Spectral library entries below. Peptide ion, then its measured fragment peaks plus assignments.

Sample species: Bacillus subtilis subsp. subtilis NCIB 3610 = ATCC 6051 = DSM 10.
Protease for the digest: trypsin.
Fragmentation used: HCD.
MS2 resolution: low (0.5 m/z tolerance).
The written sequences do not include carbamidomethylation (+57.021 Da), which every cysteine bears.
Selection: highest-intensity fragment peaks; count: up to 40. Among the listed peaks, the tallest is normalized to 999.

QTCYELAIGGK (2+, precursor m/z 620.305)
204.13 201 y2
212.13 152 b2-H2O
213.15 119
230.14 129 b2
261.13 999 y3
262.14 91
293.22 153
296.14 128
314.16 81
329.12 174
355.06 373
372.13 73 b3-H2O
373.09 219 b3-NH3
374.19 444 y4
375.16 74 y4 isotope
406.25 88
417.13 86
424.18 315
445.24 486 y5
446.26 146 y5 isotope
453.17 131
536.10 100 b4-NH3
558.28 309 y6
559.17 85 y6 isotope
602.50 272
611.45 772 p-H2O++
637.14 82
664.11 139 b5-H2O
665.09 151 b5-NH3
669.20 77 y7-H2O
687.26 379 y7
688.30 98 y7 isotope
777.27 114 b6-H2O
778.23 89
848.18 168
849.20 79
850.37 320 y8
851.34 83 y8 isotope
1010.40 203 y9
1011.52 89 y9 isotope
Match confidence: 99%